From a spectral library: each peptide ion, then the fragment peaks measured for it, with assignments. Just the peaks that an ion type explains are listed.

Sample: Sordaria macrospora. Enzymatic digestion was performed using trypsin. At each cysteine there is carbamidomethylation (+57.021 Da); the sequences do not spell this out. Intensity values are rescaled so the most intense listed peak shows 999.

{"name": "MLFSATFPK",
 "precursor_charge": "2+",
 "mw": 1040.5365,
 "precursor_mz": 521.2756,
 "peak_mz": [74.060,84.081,86.097,104.053,120.081,129.102,147.112,207.113,217.136,226.154,233.165,235.108,242.114,244.166,245.131,260.123,261.159,391.233,392.198,407.190,492.284,563.322,650.349,779.403,797.418,910.499],
 "relInt": [13,26,189,286,215,47,47,26,999,59,52,31,25,376,231,15,25,87,21,29,54,72,178,23,387,53],
 "ann": ["imm T","imm K-NH3","imm L/I","imm M","imm F","y1-H2O","y1","internal-FS-CO","a2","y2-H2O","internal-LF-CO","internal-FS","internal-SAT-H2O","y2","b2","internal-SAT","internal-LF","y3","b3","internal-FSAT","y4","y5","y6","y7-H2O","y7","y8"]}
P(correct): 99%

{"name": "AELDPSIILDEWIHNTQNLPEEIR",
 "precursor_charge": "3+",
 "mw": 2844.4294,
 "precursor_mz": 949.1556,
 "peak_mz": [201.087,201.122,229.118,280.165,288.202,298.174,314.171,358.159,411.258,417.246,429.199,544.239,613.281,639.366,643.339,726.364,756.425,870.461,998.514,1003.982,1099.581,1196.595,1213.608,1333.644,1350.683,1463.738,1893.891,2006.959,2417.225],
 "relInt": [999,44,41,128,139,158,109,41,95,33,175,33,30,96,664,38,51,97,107,33,272,45,288,44,435,112,67,59,452],
 "ann": ["b2","internal-SI","internal-LD","internal-PSI-H2O","y2","internal-PSI","b3","internal-ELD","internal-PSII","y3","b4","internal-LDEW","b6","internal-PSIILD","y5","b7","y6","y7","y8","y16^2+","y9","b11","y10","y11-NH3","y11","y12","y15","y16","y20"]}
P(correct): 99%

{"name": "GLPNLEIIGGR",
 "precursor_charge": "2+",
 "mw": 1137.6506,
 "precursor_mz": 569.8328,
 "peak_mz": [86.097,102.055,143.118,171.112,175.119,212.103,232.140,243.133,272.133,289.161,325.186,357.176,365.180,382.208,385.219,402.245,454.228,475.769,476.267,484.778,515.329,567.311,626.355,644.372,680.400,757.457,854.465,871.500,951.516,968.552],
 "relInt": [374,20,494,90,59,903,49,23,37,378,290,20,38,21,18,594,225,26,86,722,762,106,64,931,18,999,69,658,30,459],
 "ann": ["imm L/I","imm E","a2","b2","y1","internal-PN","y2","internal-LE","y3-NH3","y3","internal-LPN","internal-NLE","b4-NH3","b4","y4-NH3","y4","internal-PNLE","y9-H2O^2+","y9-NH3^2+","y9^2+","y5","internal-PNLEI","y6-H2O","y6","internal-PNLEII","y7","y8-NH3","y8","y9-NH3","y9"]}
P(correct): 99%